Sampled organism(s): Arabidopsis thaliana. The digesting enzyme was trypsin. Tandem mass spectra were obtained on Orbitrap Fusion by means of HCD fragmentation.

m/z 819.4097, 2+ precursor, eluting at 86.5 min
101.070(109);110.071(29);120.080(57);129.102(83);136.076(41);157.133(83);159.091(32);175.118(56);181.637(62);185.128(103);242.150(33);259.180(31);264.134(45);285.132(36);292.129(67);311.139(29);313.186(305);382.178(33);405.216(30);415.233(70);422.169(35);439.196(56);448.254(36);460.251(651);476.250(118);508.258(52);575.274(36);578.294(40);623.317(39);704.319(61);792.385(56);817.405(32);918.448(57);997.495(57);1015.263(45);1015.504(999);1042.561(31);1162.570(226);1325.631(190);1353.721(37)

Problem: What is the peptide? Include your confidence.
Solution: ALQYFPTIEDPSTR (prob. 0.99)

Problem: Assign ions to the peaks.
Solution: {"Q immonium": 101.070, "F immonium": 120.080, "Y immonium": 136.076, "a2": 157.133, "y1": 175.118, "b2": 185.128, "internal LQ": 242.150, "internal QY-CO": 264.134, "internal QY": 292.129, "internal YF": 311.139, "b3": 313.186, "internal QYF": 439.196, "a4": 448.254, "y4": 460.251, "b4": 476.250, "y9^2+": 508.258, "y5": 575.274, "b5": 623.317, "y6": 704.319, "y7": 817.405, "y8": 918.448, "y9-H2O": 997.495, "y9": 1015.504, "y10": 1162.570, "y11": 1325.631}

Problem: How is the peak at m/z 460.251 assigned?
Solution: The peak at m/z 460.251 comes from y4, that is, the last 4 residues (PSTR), charge 1+.

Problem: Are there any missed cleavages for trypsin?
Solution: Zero missed sites.